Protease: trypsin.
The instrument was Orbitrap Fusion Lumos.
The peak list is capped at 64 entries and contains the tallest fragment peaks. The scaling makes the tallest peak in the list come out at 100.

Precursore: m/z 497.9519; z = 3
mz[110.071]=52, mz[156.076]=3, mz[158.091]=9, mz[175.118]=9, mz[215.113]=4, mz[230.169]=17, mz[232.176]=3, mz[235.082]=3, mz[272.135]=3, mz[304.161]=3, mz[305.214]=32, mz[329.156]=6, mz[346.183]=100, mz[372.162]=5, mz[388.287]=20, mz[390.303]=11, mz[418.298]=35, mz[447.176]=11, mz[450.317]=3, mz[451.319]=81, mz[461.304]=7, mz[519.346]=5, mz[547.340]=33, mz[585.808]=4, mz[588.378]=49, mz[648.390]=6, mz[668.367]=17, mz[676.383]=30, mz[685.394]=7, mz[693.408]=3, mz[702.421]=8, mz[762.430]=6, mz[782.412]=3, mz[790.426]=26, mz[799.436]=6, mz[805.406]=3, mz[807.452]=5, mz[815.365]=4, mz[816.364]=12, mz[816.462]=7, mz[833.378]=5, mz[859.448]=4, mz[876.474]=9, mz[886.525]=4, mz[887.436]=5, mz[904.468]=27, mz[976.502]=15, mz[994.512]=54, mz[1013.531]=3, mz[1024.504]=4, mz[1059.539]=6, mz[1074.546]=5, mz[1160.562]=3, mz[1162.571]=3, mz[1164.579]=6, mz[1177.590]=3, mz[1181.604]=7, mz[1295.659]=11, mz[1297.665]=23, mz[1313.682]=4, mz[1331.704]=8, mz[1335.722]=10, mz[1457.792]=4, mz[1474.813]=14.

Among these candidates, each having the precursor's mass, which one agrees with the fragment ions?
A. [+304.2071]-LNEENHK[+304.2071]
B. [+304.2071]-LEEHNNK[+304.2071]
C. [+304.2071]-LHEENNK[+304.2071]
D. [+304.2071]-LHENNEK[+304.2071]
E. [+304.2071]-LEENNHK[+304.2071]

Option E.

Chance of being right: 99%
Fragment assignments:
m/z 451.319: y1
m/z 110.071: immonium H
m/z 588.378: y2
m/z 418.298: b1
m/z 547.340: b2
m/z 305.214: cleaved tag
m/z 676.383: b3
m/z 904.468: b5
m/z 790.426: b4
m/z 390.303: a1
m/z 876.474: a5
m/z 702.421: y3
m/z 816.462: y4
m/z 685.394: y3-NH3
m/z 648.390: a3
m/z 762.430: a4
m/z 799.436: y4-NH3
m/z 519.346: a2
m/z 887.436: b5-NH3
m/z 1074.546: y6
m/z 1024.504: b6-NH3